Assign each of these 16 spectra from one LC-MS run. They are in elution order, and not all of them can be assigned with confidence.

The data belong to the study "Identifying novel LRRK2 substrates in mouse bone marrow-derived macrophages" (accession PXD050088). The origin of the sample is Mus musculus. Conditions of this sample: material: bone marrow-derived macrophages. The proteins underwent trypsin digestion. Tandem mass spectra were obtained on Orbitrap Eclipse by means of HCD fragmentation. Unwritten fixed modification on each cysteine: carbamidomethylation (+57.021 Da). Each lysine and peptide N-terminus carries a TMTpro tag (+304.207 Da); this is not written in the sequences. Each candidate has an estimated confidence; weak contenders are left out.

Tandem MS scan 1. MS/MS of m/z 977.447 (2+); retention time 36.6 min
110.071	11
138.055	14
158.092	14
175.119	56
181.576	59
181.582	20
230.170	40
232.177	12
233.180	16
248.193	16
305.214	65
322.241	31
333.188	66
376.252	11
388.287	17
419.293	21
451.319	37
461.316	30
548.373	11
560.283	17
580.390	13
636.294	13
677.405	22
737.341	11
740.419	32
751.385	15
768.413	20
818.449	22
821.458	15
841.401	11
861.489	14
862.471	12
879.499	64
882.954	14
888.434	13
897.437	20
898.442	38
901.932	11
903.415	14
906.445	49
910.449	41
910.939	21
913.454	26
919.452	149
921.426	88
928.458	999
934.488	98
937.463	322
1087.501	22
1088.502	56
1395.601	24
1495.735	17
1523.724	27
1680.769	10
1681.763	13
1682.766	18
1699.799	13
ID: RFCPS[+79.9663]PSTSSEGTR via the M+1 peak 95%
Chemical formula: C71[13C]7H127N22[15N]2O30PS | Protein match: Deoxycytidine kinase (Dck, P43346) | Neutral mass: 1952.879 Da (M+1 peak)
Explained peaks: y(1) 175.12 | y(3) 333.19 | y(6) 636.29 | y(7) 737.34 | y(9) 921.43 | b(1) 461.32 | b(3) 768.41 | y(1)-NH3 158.09 | y(9)-H2O 903.42 | y(11)-H3PO4 1087.50 | b(3)-NH3 751.39 | b(5)-H3PO4 934.49 | a(2) 580.39 | a(3) 740.42 | tag ion 305.21 | y(11)-H3PO4 13C 1088.50

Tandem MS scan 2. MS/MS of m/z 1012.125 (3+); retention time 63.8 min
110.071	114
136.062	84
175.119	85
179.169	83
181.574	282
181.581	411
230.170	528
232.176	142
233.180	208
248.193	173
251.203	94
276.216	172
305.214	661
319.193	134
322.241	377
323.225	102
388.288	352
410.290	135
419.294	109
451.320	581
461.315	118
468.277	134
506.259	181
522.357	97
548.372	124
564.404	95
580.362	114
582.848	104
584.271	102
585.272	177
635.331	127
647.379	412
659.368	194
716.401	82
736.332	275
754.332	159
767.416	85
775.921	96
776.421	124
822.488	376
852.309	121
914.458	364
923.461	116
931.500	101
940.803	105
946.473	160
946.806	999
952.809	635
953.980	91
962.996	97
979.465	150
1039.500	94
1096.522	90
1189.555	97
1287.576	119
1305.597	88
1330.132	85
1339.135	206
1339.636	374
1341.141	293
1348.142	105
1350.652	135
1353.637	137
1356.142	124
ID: RADS[+79.9663]ES[+79.9663]EEDEQESEEVRLK via the M+1 peak 75%
Neutral mass: 3033.353 Da (M+1 peak)
Explained peaks: y(1) 451.32 | y(2) 564.40 | y(4)²⁺ 410.29 | y(7)²⁺ 582.85 | y(10)²⁺ 775.92 | b(1) 461.32 | b(3) 647.38 | b(4)-H3PO4 716.40 | tag ion 305.21 | y(10)²⁺ 13C 776.42

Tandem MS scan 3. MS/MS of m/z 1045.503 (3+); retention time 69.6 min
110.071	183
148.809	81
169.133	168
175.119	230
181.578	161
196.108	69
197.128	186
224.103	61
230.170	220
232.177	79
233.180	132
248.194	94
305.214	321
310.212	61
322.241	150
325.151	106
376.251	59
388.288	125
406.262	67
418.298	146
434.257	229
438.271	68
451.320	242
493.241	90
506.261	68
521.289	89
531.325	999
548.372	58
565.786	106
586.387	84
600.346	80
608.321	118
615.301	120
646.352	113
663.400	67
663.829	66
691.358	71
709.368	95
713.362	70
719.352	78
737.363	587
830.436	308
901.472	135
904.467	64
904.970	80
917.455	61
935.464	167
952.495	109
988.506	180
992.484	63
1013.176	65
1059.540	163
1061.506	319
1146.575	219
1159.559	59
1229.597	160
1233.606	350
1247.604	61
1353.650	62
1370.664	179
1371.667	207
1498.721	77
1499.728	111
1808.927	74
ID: ESSEPTGSPAPVIQHS[+79.9663]SASAPSN[+0.9840]GLSVR 90%
Chemical formula: C122[13C]7H210N35[15N]2O51P | Protein match: Cyclic AMP-dependent transcription factor ATF-7 (Atf7, Q3TZR9) | Neutral mass: 3133.487 Da
Explained peaks: y(1) 175.12 | y(5) 531.33 | y(6) 646.35 | y(8) 830.44 | y(9) 901.47 | y(10) 988.51 | y(11) 1059.54 | y(12) 1146.58 | b(1) 434.26 | b(2) 521.29 | b(3) 608.32 | b(4) 737.36 | b(6) 935.46 | b(7) 992.48 | b(10) 1247.60 | b(4)-H2O 719.35 | b(6)-H2O 917.46 | b(8)-H2O 1061.51 | b(10)-H2O 1229.60 | a(1) 406.26 | a(4) 709.37 | int(PV-CO) 169.13 | int(PV) 197.13 | int(PVI) 310.21 | int(PVIQ) 438.27 | imm H 110.07 | tag ion 305.21

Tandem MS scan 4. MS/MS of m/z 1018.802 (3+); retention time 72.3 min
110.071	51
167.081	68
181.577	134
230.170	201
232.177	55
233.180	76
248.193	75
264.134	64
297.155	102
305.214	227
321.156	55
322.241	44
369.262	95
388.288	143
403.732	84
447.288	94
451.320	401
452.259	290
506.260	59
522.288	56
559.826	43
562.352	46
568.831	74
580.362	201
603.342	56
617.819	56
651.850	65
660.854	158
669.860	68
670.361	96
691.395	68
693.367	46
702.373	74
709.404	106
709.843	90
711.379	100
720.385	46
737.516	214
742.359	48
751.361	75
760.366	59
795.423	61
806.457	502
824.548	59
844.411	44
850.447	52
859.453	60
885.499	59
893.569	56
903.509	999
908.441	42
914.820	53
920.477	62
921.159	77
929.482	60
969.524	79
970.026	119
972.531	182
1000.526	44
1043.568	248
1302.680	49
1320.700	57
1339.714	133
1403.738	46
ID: KSS[+79.9663]QDSDT[+79.9663]PAQAS[+79.9663]PPEEK 70% / KSS[+79.9663]QDS[+79.9663]DTPAQAS[+79.9663]PPEEK 25%
The doubt is over which residue is modified.
Protein match: Rho GTPase-activating protein 27 (Arhgap27, A2AB59) | Neutral mass: 3053.384 Da
Explained peaks, assuming the first: y(1) 451.32 | y(2) 580.36 | y(3) 709.40 | y(4) 806.46 | y(4)²⁺ 403.73 | y(5) 903.51 | y(5)²⁺ 452.26 | b(1) 737.52 | b(1)²⁺ 369.26 | b(2) 824.55 | b(5)²⁺ 617.82 | y(2)-H2O 562.35 | y(3)-H2O 691.40 | y(5)-H2O 885.50 | y(6)-H3PO4 972.53 | y(7)-H3PO4 1043.57 | y(7)-H3PO4²⁺ 522.29 | y(10)-H3PO4 1339.71 | y(10)-H3PO4²⁺ 670.36 | b(3)-H3PO4 893.57 | b(3)-H3PO4²⁺ 447.29 | b(5)-H3PO4²⁺ 568.83 | b(7)-H3PO4²⁺ 669.86 | b(7)-H2O²⁺ 709.84 | b(8)-H3PO4²⁺ 760.37 | b(10)-H3PO4²⁺ 844.41 | b(11)-H3PO4²⁺ 908.44 | int(PAQ) 297.16 | tag ion 305.21

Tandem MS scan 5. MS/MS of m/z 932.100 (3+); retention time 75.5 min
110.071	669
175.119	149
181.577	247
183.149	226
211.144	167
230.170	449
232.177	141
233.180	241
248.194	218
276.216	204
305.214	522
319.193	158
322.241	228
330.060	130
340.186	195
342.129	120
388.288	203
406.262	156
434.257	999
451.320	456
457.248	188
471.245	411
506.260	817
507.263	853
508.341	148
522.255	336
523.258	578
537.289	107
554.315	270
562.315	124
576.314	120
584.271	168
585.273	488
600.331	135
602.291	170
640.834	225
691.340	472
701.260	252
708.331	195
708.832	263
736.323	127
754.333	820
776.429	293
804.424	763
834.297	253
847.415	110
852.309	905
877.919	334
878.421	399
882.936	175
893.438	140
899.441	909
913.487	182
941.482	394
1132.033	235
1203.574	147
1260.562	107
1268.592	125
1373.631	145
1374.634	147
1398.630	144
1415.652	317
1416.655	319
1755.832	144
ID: EPCLHPLEPDEVEYEPRGS[+79.9663]R via the M+1 peak 90%
Chemical formula: C111[13C]7H183N30[15N]2O42PS | Protein match: Leucyl-cystinyl aminopeptidase (Lnpep, Q8C129) | Neutral mass: 2793.278 Da (M+1 peak)
Explained peaks: y(1) 175.12 | b(1) 434.26 | b(3) 691.34 | b(4) 804.42 | b(5) 941.48 | b(5)²⁺ 471.25 | b(7)²⁺ 576.31 | b(8)²⁺ 640.83 | y(5)-H3PO4 554.32 | y(10)-H3PO4 1203.57 | y(10)-H3PO4²⁺ 602.29 | y(12)-H3PO4 1415.65 | y(12)-H3PO4²⁺ 708.33 | y(15)-H3PO4²⁺ 877.92 | a(1) 406.26 | a(4) 776.43 | a(5) 913.49 | int(PLE) 340.19 | int(EPD) 342.13 | imm H 110.07 | tag ion 305.21 | y(12)-H3PO4²⁺ 13C 708.83 | y(15)-H3PO4²⁺ 13C 878.42 | y(12)-H3PO4 13C 1416.66

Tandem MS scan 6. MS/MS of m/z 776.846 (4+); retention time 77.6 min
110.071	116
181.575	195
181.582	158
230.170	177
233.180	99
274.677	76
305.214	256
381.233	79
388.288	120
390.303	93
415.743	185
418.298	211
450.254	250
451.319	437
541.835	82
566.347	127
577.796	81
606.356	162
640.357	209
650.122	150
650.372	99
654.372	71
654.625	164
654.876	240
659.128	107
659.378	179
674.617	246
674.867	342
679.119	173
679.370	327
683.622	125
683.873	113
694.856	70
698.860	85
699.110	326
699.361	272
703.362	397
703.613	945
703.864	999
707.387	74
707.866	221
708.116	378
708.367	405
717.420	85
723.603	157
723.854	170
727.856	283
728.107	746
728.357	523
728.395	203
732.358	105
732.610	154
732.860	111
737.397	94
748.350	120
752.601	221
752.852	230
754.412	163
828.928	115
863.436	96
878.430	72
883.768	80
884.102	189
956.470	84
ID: SRVNS[+79.9663]S[+79.9663]GES[+79.9663]GGESDEFLQSRK 90%
Chemical formula: C106[13C]14H199N32[15N]4O53P3 | Protein match: Eukaryotic translation initiation factor 5B (Eif5b, Q05D44) | Neutral mass: 3103.355 Da
Explained peaks: y(1) 451.32 | y(6)²⁺ 541.84 | y(7)²⁺ 606.36 | y(9)²⁺ 707.39 | y(12)²⁺ 828.93 | b(2)²⁺ 274.68 | b(4)²⁺ 381.23 | y(13)-H3PO4²⁺ 863.44 | y(15)-H3PO4²⁺ 956.47 | b(5)-H3PO4²⁺ 415.74 | tag ion 305.21

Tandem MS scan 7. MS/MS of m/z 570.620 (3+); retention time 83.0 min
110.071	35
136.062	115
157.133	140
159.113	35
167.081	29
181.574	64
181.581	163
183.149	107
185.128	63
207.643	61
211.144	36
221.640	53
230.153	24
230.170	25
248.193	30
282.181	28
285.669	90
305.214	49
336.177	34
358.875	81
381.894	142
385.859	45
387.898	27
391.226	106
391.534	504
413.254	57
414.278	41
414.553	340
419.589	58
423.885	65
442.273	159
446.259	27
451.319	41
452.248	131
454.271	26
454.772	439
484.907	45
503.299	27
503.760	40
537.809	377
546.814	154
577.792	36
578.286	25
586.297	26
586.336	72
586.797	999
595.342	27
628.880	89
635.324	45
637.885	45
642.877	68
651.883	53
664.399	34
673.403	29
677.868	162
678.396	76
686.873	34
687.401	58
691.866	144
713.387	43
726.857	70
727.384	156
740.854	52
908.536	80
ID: no confident match
Neutral mass: 1708.838 Da

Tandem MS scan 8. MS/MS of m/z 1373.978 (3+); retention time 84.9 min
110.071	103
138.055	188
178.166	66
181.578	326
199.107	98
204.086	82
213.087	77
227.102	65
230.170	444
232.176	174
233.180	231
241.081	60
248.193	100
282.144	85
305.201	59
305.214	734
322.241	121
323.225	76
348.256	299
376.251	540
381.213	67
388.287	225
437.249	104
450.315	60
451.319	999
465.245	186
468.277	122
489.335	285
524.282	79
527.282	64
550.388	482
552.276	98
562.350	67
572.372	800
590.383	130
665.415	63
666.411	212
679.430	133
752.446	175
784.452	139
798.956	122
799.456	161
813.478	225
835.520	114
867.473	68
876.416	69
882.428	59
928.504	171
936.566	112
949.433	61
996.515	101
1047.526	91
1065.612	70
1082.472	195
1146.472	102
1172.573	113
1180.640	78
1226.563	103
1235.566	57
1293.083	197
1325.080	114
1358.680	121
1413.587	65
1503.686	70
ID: ALT[+79.9663]PDSASSGANPESQEDAET[+79.9663]PAKEDSDVK via the M+1 peak 40% / ALT[+79.9663]PDSASSGANPES[+79.9663]QEDAETPAKEDSDVK via the M+1 peak 25% / ALT[+79.9663]PDS[+79.9663]ASSGANPESQEDAETPAKEDSDVK via the M+1 peak 10% / ALT[+79.9663]PDSAS[+79.9663]SGANPESQEDAETPAKEDSDVK via the M+1 peak 5%
The doubt is over which residue is modified.
Neutral mass: 4118.912 Da (M+1 peak)
Explained peaks, assuming the first: y(1) 451.32 | y(2) 550.39 | y(3) 665.42 | y(4) 752.45 | y(5) 867.47 | y(6) 996.52 | y(9)²⁺ 798.96 | b(1) 376.25 | b(2) 489.34 | b(5) 882.43 | b(3)-H3PO4 572.37 | b(5)-H3PO4 784.45 | b(12)-H3PO4 1358.68 | a(1) 348.26 | tag ion 305.21 | y(9)²⁺ 13C 799.46

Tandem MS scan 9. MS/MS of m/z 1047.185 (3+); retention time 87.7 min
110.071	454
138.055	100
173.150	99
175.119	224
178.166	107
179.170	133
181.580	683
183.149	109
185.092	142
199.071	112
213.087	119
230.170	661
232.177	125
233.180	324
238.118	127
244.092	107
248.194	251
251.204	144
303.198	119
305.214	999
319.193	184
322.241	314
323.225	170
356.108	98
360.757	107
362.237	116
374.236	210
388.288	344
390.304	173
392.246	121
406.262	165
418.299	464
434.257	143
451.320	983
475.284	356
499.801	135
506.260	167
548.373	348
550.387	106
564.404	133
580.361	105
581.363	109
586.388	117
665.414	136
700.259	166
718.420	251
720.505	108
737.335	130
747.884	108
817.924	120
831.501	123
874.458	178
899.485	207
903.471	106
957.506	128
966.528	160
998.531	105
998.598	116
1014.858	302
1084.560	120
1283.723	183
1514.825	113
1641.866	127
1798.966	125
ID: STPSSQPS[+79.9663]AN[+0.9840]GVQTEGLDYDRLK 65% / ST[+79.9663]PSSQPSANGVQTEGLDYDRLK via the M+1 peak 10%
Neutral mass: 3138.533 Da
Explained peaks, assuming the first: y(1) 451.32 | y(2) 564.40 | y(3) 720.51 | y(3)²⁺ 360.76 | y(5) 998.60 | y(5)²⁺ 499.80 | y(8) 1283.72 | y(11) 1641.87 | y(13)²⁺ 899.49 | b(1) 392.25 | b(2)-H2O 475.28 | b(6)-H2O 874.46 | int(AN[+0.9840]G) 244.09 | tag ion 305.21

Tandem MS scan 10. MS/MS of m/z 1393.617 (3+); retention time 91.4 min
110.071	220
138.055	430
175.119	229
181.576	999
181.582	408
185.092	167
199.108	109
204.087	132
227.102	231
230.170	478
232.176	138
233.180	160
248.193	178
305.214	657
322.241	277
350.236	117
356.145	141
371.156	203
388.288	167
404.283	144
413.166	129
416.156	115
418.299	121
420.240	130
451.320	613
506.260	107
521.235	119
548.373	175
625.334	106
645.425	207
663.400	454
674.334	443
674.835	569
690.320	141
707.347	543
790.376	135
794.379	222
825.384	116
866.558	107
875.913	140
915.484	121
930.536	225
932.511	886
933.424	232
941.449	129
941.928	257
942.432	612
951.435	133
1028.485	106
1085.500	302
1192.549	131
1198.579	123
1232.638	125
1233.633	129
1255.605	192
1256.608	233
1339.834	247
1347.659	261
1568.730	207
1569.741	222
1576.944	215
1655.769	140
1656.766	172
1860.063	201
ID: LRNEDYHDYS[+79.9663]STDVSPEESPSEGLGSFSPGSYQR via the M+2 peak 80% / LRNEDYHDYSS[+79.9663]TDVSPEESPSEGLGSFSPGSYQR via the M+2 peak 5%
The doubt is over which residue is modified.
Protein match: Proton-coupled amino acid transporter 1 (Slc36a1, Q8K4D3) | Neutral mass: 4177.829 Da (M+2 peak)
Explained peaks, assuming the first: y(1) 175.12 | y(6) 707.35 | y(7) 794.38 | y(8) 941.45 | y(9) 1028.49 | y(10) 1085.50 | y(11) 1198.58 | y(12) 1255.61 | y(15) 1568.73 | y(16) 1655.77 | b(1) 418.30 | b(5) 932.51 | b(7) 1232.64 | b(8) 1347.66 | b(8)²⁺ 674.33 | y(6)-NH3 690.32 | b(5)-NH3 915.48 | b(10)-H3PO4²⁺ 790.38 | b(13)-H3PO4²⁺ 941.93 | int(PEE) 356.15 | int(PSEG) 371.16 | int(DYH) 416.16 | imm H 110.07 | tag ion 305.21 | b(8)²⁺ 13C 674.84 | b(13)-H3PO4²⁺ 13C 942.43 | b(7) 13C 1233.63 | y(12) 13C 1256.61 | y(15) 13C 1569.74 | y(16) 13C 1656.77

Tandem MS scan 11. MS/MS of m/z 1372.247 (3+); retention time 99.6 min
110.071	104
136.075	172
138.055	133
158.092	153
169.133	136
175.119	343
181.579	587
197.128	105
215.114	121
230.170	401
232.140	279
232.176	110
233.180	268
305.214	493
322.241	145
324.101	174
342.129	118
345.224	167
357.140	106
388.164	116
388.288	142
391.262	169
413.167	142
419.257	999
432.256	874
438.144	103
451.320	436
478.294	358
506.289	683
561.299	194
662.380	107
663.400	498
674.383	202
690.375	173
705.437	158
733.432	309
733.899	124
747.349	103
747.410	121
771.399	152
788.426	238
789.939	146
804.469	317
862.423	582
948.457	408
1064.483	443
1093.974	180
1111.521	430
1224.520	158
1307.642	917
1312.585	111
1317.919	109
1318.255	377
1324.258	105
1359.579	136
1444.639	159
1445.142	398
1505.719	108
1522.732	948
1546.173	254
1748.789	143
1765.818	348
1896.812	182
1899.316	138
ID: NSPSGDSDCYM[+15.9949]NYRS[+79.9663]VDQDSQPVYCNLESLGR via the M+1 peak 90% / NSPSGDSDCYM[+15.9949]NY[+79.9663]RSVDQDSQPVYCNLESLGR via the M+1 peak 5%
The doubt is over which residue is modified.
Chemical formula: C159[13C]7H255N46[15N]2O66PS3 | Protein match: Leucine-rich repeat-containing protein 25 (Lrrc25, Q8K1T1) | Neutral mass: 4113.719 Da (M+1 peak)
Explained peaks, assuming the first: y(1) 175.12 | y(2) 232.14 | y(3) 345.22 | y(4) 432.26 | y(5) 561.30 | y(6) 674.38 | y(7) 788.43 | y(8) 948.46 | y(9) 1111.52 | y(11) 1307.64 | y(13) 1522.73 | y(15) 1765.82 | b(1) 419.26 | b(2) 506.29 | b(4) 690.38 | b(6) 862.42 | b(8) 1064.48 | b(9) 1224.52 | y(1)-NH3 158.09 | y(2)-NH3 215.11 | y(7)-NH3 771.40 | y(15)-NH3 1748.79 | a(1) 391.26 | a(2) 478.29 | a(4) 662.38 | int(PV-CO) 169.13 | int(PV) 197.13 | int(CY) 324.10 | int(PSGD) 357.14 | int(CNL) 388.16 | int(YCN) 438.14 | int(PVYCNL) 747.35 | imm Y 136.08 | tag ion 305.21

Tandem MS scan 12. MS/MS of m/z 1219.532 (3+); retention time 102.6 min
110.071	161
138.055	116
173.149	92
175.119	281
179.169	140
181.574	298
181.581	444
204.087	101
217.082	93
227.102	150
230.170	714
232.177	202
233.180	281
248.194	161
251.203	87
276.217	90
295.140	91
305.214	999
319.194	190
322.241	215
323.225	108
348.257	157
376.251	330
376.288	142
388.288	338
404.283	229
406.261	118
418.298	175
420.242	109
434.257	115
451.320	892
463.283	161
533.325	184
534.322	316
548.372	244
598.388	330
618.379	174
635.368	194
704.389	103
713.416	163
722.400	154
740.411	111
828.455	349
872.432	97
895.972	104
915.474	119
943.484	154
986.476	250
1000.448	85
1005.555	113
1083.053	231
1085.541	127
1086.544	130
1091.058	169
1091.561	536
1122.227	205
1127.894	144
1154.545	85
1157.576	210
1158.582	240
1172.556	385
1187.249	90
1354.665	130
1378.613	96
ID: ASATSLS[+79.9663]GS[+79.9663]DS[+79.9663]ETEGKQPCSDDFK 40% / ASATSLS[+79.9663]GS[+79.9663]DSET[+79.9663]EGKQPCSDDFK 15% / ASATSLS[+79.9663]GSDS[+79.9663]ET[+79.9663]EGKQPCSDDFK 15% / ASATSLSGS[+79.9663]DS[+79.9663]ET[+79.9663]EGKQPCSDDFK 5%
The doubt is over which residue is modified.
Neutral mass: 3655.574 Da
Explained peaks, assuming the first: y(1) 451.32 | y(2) 598.39 | y(3) 713.42 | y(5) 915.47 | y(7) 1172.56 | b(1) 376.25 | b(2) 463.28 | b(3) 534.32 | b(4) 635.37 | b(5) 722.40 | y(7)-H2O 1154.55 | b(5)-H2O 704.39 | a(1) 348.26 | tag ion 305.21

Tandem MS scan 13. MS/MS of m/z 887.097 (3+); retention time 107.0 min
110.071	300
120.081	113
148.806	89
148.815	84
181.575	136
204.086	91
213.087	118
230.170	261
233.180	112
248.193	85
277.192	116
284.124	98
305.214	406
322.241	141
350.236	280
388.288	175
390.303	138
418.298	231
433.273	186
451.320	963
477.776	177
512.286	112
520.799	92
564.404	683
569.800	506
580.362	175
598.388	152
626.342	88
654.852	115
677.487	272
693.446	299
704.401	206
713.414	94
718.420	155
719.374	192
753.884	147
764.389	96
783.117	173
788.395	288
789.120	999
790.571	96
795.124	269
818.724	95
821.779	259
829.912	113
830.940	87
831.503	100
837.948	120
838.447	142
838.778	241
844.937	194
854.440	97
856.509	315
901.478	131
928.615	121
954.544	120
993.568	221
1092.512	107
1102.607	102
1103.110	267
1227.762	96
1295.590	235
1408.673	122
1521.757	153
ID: QRDLHS[+79.9663]DLGES[+79.9663]S[+79.9663]LILK 99%
Chemical formula: C93[13C]14H184N25[15N]4O42P3 | Protein match: Activin receptor type-1-like (Acvrl1, Q61288) | Neutral mass: 2658.269 Da
Explained peaks: y(1) 451.32 | y(2) 564.40 | y(3) 677.49 | y(4) 790.57 | b(1) 433.27 | b(3) 704.40 | b(5) 954.54 | b(5)²⁺ 477.78 | b(6)-H3PO4²⁺ 512.29 | b(7)-H3PO4²⁺ 569.80 | b(8)-H3PO4²⁺ 626.34 | b(9)-H3PO4²⁺ 654.85 | b(10)-H3PO4²⁺ 719.37 | precursor-H3PO4³⁺ 854.44 | imm H 110.07 | tag ion 305.21

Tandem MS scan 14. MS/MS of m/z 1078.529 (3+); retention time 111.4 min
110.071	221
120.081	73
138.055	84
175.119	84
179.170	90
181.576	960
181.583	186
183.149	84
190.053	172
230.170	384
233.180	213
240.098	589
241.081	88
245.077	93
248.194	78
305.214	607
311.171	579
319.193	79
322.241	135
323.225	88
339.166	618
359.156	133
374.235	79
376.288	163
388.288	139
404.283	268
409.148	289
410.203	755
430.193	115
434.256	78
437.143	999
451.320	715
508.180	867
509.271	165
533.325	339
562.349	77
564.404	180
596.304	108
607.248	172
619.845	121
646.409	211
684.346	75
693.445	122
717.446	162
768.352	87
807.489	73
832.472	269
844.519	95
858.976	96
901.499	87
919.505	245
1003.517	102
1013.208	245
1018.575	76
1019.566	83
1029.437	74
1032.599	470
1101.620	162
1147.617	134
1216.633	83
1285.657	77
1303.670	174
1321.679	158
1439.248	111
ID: VELADSVESSPPS[+79.9663]ITHS[+79.9663]PQNELK via the M+1 peak 45% / VELADSVESSPPSIT[+79.9663]HS[+79.9663]PQNELK via the M+1 peak 40% / VELADSVESS[+79.9663]PPSITHS[+79.9663]PQNELK via the M+1 peak 10% / VELADSVES[+79.9663]SPPSITHS[+79.9663]PQNELK via the M+1 peak 5%
The doubt is over which residue is modified.
Protein match: Zinc finger protein 800 (Znf800, Q0VEE6) | Neutral mass: 3232.565 Da (M+1 peak)
Explained peaks, assuming the first: y(1) 451.32 | y(2) 564.40 | y(3) 693.45 | y(4) 807.49 | y(6) 1032.60 | b(1) 404.28 | b(2) 533.33 | b(3) 646.41 | b(4) 717.45 | b(5) 832.47 | b(6) 919.51 | b(7) 1018.58 | b(8) 1147.62 | b(10) 1321.68 | y(7)-H3PO4 1101.62 | y(8)-H3PO4²⁺ 619.85 | b(6)-H2O 901.50 | b(9)-H2O 1216.63 | b(10)-H2O 1303.67 | a(1) 376.29 | imm H 110.07 | tag ion 305.21

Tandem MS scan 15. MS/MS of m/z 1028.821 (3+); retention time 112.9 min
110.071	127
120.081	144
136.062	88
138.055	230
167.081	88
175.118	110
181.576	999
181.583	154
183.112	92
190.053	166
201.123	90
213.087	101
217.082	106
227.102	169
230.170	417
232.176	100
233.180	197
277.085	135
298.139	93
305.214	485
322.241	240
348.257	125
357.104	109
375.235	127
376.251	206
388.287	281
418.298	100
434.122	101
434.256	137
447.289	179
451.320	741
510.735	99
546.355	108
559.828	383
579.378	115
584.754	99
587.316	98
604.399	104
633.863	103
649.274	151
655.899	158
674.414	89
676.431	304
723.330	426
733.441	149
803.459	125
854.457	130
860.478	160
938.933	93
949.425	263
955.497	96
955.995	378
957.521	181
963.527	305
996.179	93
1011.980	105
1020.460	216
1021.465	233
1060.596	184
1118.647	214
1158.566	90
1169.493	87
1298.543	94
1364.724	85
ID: EECPEAM[+15.9949]EVETSVISIDS[+79.9663]PQK via the M+2 peak 90%
Chemical formula: C114[13C]14H211N26[15N]4O50PS2 | Neutral mass: 3083.441 Da (M+2 peak)
Explained peaks: y(1) 451.32 | y(2) 579.38 | y(3) 676.43 | y(7) 1158.57 | b(1) 434.26 | b(3) 723.33 | b(5) 949.43 | b(6) 1020.46 | y(5)-H3PO4 860.48 | y(7)-H3PO4 1060.60 | int(PEA) 298.14 | tag ion 305.21 | b(6) 13C 1021.47

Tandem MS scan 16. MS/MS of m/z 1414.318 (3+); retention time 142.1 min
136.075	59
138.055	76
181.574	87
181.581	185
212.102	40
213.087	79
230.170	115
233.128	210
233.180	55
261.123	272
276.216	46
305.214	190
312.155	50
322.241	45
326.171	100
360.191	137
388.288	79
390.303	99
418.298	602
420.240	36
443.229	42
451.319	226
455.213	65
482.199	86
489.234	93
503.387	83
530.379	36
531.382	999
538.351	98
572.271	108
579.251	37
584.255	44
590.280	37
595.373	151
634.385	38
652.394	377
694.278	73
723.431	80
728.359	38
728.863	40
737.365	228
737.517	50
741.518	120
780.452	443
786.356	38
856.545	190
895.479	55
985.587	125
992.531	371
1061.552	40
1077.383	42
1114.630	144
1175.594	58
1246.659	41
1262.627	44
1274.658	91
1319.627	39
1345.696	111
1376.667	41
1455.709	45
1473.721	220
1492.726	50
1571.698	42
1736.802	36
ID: LIPLDEECAM[+15.9949]DETPYVETLEPGGSGGS[+79.9663]PDGAGGSK via the M+1 peak 98%
Chemical formula: C164[13C]14H282N39[15N]4O69PS2 | Protein match: Serine/threonine-protein phosphatase 1 regulatory subunit 10 (Ppp1r10, Q80W00) | Neutral mass: 4239.932 Da (M+1 peak)
Explained peaks: y(1) 451.32 | y(2) 538.35 | y(3) 595.37 | y(4) 652.39 | y(5) 723.43 | y(6) 780.45 | y(7) 895.48 | y(8) 992.53 | y(15) 1571.70 | y(15)²⁺ 786.36 | b(1) 418.30 | b(2) 531.38 | b(4) 741.52 | b(5) 856.55 | b(6) 985.59 | b(7) 1114.63 | b(8) 1274.66 | b(9) 1345.70 | b(10) 1492.73 | b(12) 1736.80 | y(4)-H2O 634.39 | y(9)-H3PO4 1061.55 | y(11)-H3PO4 1175.59 | y(12)-H3PO4 1262.63 | y(14)-H3PO4 1376.67 | y(15)-H3PO4 1473.72 | y(15)-H3PO4²⁺ 737.37 | a(1) 390.30 | a(2) 503.39 | a(8) 1246.66 | int(PGG) 212.10 | int(PD) 213.09 | int(PY-CO) 233.13 | int(PY) 261.12 | int(PLD) 326.17 | int(PYV) 360.19 | int(PLDE) 455.21 | int(PYVE) 489.23 | int(PLDEE) 584.26 | int(PYVET) 590.28 | imm Y 136.08 | tag ion 305.21